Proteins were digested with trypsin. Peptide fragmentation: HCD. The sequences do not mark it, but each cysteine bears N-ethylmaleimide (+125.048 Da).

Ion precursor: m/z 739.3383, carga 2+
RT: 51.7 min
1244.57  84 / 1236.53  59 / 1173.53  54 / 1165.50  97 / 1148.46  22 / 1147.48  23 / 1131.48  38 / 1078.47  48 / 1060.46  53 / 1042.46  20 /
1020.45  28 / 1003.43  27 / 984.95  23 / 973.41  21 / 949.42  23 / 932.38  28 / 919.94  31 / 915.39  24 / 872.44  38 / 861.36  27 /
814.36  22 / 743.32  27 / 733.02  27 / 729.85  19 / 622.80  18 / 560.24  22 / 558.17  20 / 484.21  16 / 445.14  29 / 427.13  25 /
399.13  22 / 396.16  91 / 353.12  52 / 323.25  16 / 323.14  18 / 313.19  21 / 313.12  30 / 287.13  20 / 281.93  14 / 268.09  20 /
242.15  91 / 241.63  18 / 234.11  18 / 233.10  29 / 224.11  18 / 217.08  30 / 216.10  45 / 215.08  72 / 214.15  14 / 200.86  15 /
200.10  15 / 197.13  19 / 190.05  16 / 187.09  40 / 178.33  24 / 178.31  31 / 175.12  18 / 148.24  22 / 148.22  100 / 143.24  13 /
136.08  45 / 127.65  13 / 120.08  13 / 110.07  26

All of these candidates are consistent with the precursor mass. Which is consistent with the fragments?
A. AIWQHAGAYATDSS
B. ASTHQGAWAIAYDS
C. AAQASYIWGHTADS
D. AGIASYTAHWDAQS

AGIASYTAHWDAQS, choice D. Looking at matched b and y ions, we get 0 for A, 0 for B, 0 for C and 13 for D.

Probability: 99%
Peak assignments:
- H immonium, 110.07
- Y immonium, 136.08
- int. AQ, 200.10
- a3, 214.15
- y2-H2O, 216.10
- y2-NH3, 217.08
- y2, 234.11
- b3, 242.15
- y3-H2O, 287.13
- b4, 313.19
- b12²⁺, 622.80
- y6, 743.32
- y7, 814.36
- b9, 872.44
- y8, 915.39
- y9-H2O, 1060.46
- y9, 1078.47
- y10-H2O, 1147.48
- y10-NH3, 1148.46
- y10, 1165.50
- b11, 1173.53
- y11, 1236.53
- b12, 1244.57